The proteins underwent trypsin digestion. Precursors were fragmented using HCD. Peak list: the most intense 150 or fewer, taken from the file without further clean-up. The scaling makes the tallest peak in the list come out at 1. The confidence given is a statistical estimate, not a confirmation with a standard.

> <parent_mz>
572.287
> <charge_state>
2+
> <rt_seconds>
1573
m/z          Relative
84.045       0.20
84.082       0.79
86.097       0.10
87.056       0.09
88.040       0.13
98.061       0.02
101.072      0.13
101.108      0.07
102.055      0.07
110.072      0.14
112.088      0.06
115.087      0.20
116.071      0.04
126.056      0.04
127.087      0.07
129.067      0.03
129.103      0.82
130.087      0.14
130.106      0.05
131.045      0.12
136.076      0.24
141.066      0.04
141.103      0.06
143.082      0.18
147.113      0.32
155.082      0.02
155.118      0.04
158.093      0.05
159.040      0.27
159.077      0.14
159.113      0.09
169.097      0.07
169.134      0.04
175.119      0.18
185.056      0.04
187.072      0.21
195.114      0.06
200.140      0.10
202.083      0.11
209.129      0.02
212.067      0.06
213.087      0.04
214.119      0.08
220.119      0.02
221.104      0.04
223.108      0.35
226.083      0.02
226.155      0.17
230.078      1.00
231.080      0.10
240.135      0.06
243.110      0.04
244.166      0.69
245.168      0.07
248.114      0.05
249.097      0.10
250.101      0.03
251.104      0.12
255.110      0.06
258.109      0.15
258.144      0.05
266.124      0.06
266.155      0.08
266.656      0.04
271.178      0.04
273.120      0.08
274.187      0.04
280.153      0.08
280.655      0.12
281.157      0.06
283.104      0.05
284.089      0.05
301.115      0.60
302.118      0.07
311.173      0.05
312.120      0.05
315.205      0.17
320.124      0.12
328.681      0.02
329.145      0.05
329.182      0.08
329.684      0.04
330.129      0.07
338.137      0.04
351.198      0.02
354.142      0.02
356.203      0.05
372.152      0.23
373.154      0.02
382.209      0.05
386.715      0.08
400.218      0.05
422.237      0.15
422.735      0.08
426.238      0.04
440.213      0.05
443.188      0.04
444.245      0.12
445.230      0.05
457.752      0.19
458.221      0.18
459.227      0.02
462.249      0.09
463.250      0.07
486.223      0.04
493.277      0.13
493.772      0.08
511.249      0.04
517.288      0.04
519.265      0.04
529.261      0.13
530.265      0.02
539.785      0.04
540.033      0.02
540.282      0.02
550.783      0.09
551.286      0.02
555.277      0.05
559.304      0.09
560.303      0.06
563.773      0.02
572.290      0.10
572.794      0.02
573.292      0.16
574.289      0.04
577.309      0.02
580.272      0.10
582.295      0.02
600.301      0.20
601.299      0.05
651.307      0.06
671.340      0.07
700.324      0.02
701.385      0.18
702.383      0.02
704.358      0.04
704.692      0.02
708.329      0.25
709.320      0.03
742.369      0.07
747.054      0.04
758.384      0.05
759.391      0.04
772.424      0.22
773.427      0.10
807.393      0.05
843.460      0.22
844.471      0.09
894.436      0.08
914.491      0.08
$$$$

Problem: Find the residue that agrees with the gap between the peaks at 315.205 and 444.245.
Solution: Between the peaks lies a gap of 129.040, matching glutamate (E), for which the residue mass is 129.043.

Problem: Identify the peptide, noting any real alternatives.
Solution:
* [Carbamyl]-DAAAAKEEAPK | 99%

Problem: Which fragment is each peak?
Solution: imm. E-H2O 84.045 | imm. K-NH3 84.082 | imm. D 88.040 | imm. K 101.108 | imm. E 102.055 | y1-H2O+ 129.103 | y1-NH3+ 130.087 | y1-H2O+ iso1 130.106 | a1+ 131.045 | y1+ 147.113 | b1+ 159.040 | a2+ 202.083 | b2-H2O+ 212.067 | internal-AAA 214.119 | y2-H2O+ 226.155 | b2+ 230.078 | b2+ iso1 231.080 | y2+ 244.166 | y2+ iso1 245.168 | internal-AAK 271.178 | a3+ 273.120 | b3-H2O+ 283.104 | b3+ 301.115 | b3+ iso1 302.118 | internal-AKE-H2O 311.173 | internal-EEA-H2O 312.120 | y3+ 315.205 | internal-AKE 329.182 | internal-EEA 330.129 | y6++ 351.198 | b4-H2O+ 354.142 | b4+ 372.152 | b4+ iso1 373.154 | y7++ 386.715 | internal-AAKE 400.218 | y8++ 422.237 | y8++ iso1 422.735 | y4-H2O+ 426.238 | b5+ 443.188 | y4+ 444.245 | y9++ 457.752 | y5-H2O+ 555.277 | precursor-NH3++ 563.773 | precursor++ 572.290 | precursor++ iso1 572.794 | b7+ 700.324 | y6+ 701.385 | y6+ iso1 702.383 | y7+ 772.424 | y7+ iso1 773.427 | y8+ 843.460 | y8+ iso1 844.471 | y9+ 914.491

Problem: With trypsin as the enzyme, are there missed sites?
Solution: 1: after K6.

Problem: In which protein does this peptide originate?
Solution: Brain acid soluble protein 1 (BASP1, P80723), residues 74 to 84.

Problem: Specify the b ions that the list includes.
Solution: b1, b2, b3, b4, b5 and b7.